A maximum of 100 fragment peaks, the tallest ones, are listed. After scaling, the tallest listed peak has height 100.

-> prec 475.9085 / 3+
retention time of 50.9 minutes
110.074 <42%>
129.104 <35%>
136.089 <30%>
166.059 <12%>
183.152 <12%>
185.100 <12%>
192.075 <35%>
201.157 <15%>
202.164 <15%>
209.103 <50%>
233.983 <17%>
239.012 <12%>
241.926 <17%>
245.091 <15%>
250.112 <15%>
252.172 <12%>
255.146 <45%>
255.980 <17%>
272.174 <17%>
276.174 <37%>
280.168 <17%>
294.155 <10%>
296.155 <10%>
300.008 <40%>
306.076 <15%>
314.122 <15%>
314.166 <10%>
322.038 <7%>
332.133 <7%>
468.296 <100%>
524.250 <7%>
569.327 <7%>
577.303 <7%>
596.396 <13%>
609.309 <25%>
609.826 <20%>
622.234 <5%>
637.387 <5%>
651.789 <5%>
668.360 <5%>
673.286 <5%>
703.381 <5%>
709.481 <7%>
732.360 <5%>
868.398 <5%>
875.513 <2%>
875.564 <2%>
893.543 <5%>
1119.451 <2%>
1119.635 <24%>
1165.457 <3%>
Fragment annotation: 272.174 (y2 +PR), 468.296 (y4 +PV), 596.396 (y5 +K), 709.481 (y6 +L), 609.309 (y10^2), 209.103 (b2 +AH), 255.146 (y2-17), 875.564 (y8-98), 1119.635 (y10-98), 732.360 (b7-98), 577.303 (b11-98^2), 622.234 (internal-PM(ox)S(ph)PL), 110.074 (imm. H)
Peptide call: AHPM(ox)S(ph)PLKPVPR
Estimated confidence: confident, 98%
Modifications: oxidation on M4 and phosphorylation on S5 | Chemical formula: C60H101N18O18PS | Precursor mass error: +2.6 ppm | Share of listed intensity explained: 40% | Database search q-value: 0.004 | Neutral mass: 1424.704 Da | Cleavage: one end was not made by the enzyme | Order not shown by the fragments: A1-H2, P3-P6, P9-V10, P11-R12

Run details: Phosphopeptide analysis by LC-MS/MS on a TripleTOF 5600; identification with Mascot and label-free quantification with Skyline. Conditions of this sample: organism: Physcomitrella patens. For digestion, trypsin was used. Recorded on TripleTOF 5600.